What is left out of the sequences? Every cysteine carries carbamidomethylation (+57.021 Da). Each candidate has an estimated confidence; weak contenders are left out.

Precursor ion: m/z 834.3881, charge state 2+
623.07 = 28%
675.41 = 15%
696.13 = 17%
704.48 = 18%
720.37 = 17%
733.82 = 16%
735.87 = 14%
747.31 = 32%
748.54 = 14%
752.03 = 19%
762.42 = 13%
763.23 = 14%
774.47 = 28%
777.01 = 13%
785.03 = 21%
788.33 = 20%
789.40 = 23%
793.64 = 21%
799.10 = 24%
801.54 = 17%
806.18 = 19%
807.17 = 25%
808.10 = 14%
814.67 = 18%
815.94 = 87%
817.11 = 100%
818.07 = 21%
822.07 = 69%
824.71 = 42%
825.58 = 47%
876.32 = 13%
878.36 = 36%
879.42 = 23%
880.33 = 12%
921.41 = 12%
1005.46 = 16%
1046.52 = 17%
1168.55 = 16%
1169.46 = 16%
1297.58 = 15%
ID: WAIEYEEPAGEAFR (confidence 90%)
Modifications: none | Chemical formula: C77H106N18O24 | Share of listed intensity explained: 18% | Bond coverage: 5 of 13 | Measured neutral mass: 1666.762 Da | Order not shown by the fragments: W1-I3, P8-R14
Labelled peaks: 747.31 = y7, 876.32 = y8, 1005.46 = y9, 1168.55 = y10, 1297.58 = y11, 921.41 = b7, 774.47 = b6-H2O, 825.58 = precursor-H2O 2+

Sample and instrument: Peptides were produced with trypsin as the protease. The fragmentation method was CID. The fragment scans are low resolution (about ±0.5 m/z).